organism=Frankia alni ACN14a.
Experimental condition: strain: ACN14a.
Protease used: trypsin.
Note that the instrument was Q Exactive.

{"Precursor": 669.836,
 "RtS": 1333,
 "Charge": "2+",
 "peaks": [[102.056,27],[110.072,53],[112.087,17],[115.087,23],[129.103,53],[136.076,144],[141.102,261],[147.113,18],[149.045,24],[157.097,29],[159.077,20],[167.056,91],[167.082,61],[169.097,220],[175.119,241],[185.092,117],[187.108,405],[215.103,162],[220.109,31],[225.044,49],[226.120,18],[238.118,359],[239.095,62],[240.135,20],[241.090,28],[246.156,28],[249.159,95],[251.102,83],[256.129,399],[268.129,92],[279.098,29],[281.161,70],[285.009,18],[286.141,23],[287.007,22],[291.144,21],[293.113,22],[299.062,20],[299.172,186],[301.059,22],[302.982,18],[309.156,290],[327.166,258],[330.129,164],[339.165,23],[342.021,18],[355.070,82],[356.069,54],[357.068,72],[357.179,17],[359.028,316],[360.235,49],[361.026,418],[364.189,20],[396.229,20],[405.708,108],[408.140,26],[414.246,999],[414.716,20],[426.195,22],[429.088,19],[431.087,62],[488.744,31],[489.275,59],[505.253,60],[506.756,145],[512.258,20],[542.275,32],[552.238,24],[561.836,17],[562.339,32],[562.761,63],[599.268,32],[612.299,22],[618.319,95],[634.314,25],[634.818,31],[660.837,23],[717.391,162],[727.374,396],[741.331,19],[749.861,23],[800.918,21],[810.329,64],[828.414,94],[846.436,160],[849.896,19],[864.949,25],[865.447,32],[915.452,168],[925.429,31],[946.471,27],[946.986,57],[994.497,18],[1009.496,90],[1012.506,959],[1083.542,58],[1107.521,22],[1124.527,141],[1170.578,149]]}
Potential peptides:
1. APSAPSTPTDPAAR (secure, 99%)
Elemental formula: C56H91N17O21
Calculated mass: 1337.6575 Da
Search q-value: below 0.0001
Protein match: Uncharacterized protein (FRAAL2859, Q0RLV1)
Species: Frankia alni
Precursor neutral mass: 1337.657 Da
Order taken from the database: P8-D10, P11-A12
Matched peaks:
mz,ion
112.09,imm(R-NH3)
141.10,a_2
157.10,internal PS-CO
159.08,internal SA
167.08,internal PS-H2O
169.10,b_2
175.12,y_1
185.09,internal PS
238.12,b_3-H2O
240.14,internal PAA
246.16,y_2
256.13,b_3
268.13,internal PST-H2O
286.14,internal PST
299.17,a_4
309.16,b_4-H2O
327.17,b_4
357.18,internal APST
364.19,y_7 2+
405.71,y_8-H2O 2+
414.25,y_4
414.72,y_8 2+
506.76,y_10 2+
542.28,y_11 2+
599.27,internal PSTPTD
612.30,b_7
634.31,y_13 2+
634.82,y_13 2+ M+1
660.84,prec-H2O 2+
727.37,y_7
828.41,y_8
915.45,y_9
925.43,b_10
994.50,y_10-H2O
1012.51,y_10
1083.54,y_11
1170.58,y_12
Further peaks fit a co-eluting peptide: DVDYEVEEGKR, charge 2, m/z 669.81; its peaks: b_2 215.10, b_3 330.13, y_3 360.24, y_4 489.28, y_5 618.32, y_6 717.39, y_7 846.44, y_8 1009.50, y_9 1124.53